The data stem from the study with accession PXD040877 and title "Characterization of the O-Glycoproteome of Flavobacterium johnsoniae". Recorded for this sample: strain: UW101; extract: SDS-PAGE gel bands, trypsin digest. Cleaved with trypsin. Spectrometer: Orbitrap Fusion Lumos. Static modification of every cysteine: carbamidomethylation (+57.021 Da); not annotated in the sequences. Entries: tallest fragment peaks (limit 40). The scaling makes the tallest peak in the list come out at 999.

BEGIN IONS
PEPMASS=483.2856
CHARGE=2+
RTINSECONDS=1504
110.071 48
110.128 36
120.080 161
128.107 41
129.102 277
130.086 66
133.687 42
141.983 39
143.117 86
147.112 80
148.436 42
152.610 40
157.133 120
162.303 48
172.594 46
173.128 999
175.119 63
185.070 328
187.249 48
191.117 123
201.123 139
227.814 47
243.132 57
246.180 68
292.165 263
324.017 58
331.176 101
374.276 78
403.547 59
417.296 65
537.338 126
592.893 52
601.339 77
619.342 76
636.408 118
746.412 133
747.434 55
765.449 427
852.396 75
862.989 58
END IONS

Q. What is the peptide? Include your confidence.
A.
1. SIEVYKVK | 0.99

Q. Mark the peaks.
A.
147.112 y1+
246.180 y2+
374.276 y3+
537.338 y4+
636.408 y5+
765.449 y6+
201.123 b2+
129.102 y1-H2O+
130.086 y1-NH3+
747.434 y6-H2O+
173.128 a2+
243.132 internal-IE
292.165 internal-YK

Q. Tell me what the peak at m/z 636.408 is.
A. The peak at m/z 636.408 comes from y5+, that is, the last 5 residues (VYKVK), charge 1+.

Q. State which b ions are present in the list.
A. b2.